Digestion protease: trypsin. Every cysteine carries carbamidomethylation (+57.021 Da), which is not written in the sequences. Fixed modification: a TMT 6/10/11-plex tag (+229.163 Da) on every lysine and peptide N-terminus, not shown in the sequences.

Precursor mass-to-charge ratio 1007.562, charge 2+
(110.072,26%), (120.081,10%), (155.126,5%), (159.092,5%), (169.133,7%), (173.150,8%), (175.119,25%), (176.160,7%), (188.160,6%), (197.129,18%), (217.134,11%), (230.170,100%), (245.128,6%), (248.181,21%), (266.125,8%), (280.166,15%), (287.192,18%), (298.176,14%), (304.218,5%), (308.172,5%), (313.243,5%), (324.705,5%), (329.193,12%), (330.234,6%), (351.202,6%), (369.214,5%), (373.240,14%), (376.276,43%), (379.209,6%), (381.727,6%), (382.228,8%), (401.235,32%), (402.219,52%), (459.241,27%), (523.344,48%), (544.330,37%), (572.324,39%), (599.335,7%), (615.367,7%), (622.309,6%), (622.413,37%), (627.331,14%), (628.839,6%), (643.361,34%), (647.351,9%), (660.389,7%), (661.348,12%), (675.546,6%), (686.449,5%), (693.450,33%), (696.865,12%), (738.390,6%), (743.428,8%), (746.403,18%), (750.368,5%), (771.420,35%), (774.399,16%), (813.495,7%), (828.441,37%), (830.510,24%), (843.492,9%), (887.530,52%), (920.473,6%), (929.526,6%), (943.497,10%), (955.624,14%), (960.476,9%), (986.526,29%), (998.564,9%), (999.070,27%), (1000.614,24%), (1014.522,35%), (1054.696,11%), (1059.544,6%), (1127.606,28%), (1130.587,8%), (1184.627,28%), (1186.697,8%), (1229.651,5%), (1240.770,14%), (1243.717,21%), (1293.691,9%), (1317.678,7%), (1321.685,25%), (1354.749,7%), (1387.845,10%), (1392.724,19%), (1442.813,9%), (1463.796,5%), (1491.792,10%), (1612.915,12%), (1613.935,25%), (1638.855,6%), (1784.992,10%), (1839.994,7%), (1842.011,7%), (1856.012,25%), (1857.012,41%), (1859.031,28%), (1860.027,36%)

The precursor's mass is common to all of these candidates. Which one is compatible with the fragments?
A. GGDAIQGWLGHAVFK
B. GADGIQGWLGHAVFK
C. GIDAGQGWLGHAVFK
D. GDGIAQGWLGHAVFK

D
How many b and y ions does each candidate match? 24 for A, 23 for B, 23 for C and 28 for D.

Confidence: 0.99
Fragment assignments: 110.072 immonium H; 120.081 immonium F; 159.092 immonium W; 230.170 whole tag; 266.125 internal GHA; 287.192 b1; 308.172 internal LGH; 376.276 y1; 379.209 internal LGHA; 402.219 b2; 459.241 b3; 523.344 y2; 544.330 a4; 572.324 b4; 615.367 a5; 622.413 y3; 643.361 b5; 661.348 b11²⁺; 693.450 y4; 696.865 b12²⁺; 743.428 a6; 746.403 b13²⁺; 771.420 b6; 828.441 b7; 830.510 y5; 887.530 y6; 986.526 a8; 998.564 p-H2O²⁺; 1000.614 y7; 1014.522 b8; 1127.606 b9; 1184.627 b10; 1186.697 y8; 1243.717 y9; 1293.691 a11; 1321.685 b11; 1354.749 y10-NH3; 1392.724 b12; 1442.813 y11; 1463.796 a13; 1491.792 b13; 1612.915 y13; 1638.855 b14
Likely interfering peptide: GNPEFWVAVVKPGR/2 at m/z 1007.58, with 175.119 y1; 329.193 y3; 401.235 b2; 627.331 b4; 686.449 y4; 774.399 b5; 955.624 y7; 960.476 b6; 1054.696 y8; 1059.544 b7; 1130.587 b8; 1229.651 b9; 1240.770 y9; 1387.845 y10; 1613.935 y12